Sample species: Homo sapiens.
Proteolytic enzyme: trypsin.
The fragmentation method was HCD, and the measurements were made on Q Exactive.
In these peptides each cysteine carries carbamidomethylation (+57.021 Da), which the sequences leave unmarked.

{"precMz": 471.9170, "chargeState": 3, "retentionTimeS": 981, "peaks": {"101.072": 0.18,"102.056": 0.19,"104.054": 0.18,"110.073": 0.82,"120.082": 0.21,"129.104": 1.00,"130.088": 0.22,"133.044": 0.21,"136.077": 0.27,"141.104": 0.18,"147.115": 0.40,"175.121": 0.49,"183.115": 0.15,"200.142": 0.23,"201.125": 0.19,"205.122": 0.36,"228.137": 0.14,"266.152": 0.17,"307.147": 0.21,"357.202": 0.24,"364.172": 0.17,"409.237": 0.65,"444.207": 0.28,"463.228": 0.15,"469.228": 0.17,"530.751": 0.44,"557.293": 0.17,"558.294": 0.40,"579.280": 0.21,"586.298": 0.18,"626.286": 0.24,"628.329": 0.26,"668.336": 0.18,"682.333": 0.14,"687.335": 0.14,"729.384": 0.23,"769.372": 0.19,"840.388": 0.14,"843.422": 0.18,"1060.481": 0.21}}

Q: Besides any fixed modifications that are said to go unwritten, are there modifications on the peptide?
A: The answer is no.

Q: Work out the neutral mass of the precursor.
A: Computed: 1412.729 Da. Method: (m/z − 1.00728) × 3.

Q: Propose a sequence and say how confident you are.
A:
1) INKDDVTALHCK [0.99]

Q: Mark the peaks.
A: immonium H (110.073) | y1-18 (129.104) | y1-17 (130.088) | immonium C(cam) (133.044) | y1 (147.115) | a2 (200.142) | b2 (228.137) | y2 (307.147) | y3 (444.207) | y4 (557.293) | y5 (628.329) | b6-17 (668.336) | y6 (729.384)